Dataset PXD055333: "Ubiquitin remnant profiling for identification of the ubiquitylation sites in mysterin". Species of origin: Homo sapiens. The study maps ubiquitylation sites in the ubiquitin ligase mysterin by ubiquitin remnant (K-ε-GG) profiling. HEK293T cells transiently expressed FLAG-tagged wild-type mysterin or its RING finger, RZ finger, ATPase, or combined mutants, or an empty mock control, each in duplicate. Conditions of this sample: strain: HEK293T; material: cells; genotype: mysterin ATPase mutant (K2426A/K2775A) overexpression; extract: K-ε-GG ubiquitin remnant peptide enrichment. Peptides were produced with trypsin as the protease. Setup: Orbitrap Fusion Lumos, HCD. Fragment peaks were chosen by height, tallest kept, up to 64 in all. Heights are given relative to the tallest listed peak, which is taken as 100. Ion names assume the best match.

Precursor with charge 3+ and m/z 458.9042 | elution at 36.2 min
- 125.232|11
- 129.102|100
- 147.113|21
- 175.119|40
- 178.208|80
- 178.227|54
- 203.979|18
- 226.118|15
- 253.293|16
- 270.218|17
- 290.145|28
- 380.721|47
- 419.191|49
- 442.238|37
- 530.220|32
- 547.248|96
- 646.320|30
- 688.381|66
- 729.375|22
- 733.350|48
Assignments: y4 (547.25); y3 (419.19); y6 (733.35); y1 (175.12); b3 (442.24); y4-NH3 (530.22); y5 (646.32); y2 (290.15); b6 (729.38)
ID: AK[GG]QLSSVQEDR
ID confidence: 0.99
PTMs: a diglycine remnant of ubiquitin on K2
Mass error: +0.6 ppm
Bonds covered: 7 of 10
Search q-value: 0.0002
Source protein: Condensin-2 complex subunit H2 (NCAPH2, Q6IBW4)
Protein positions: 91-101
Protein's organism: Homo sapiens
Precursor neutral mass: 1373.691 Da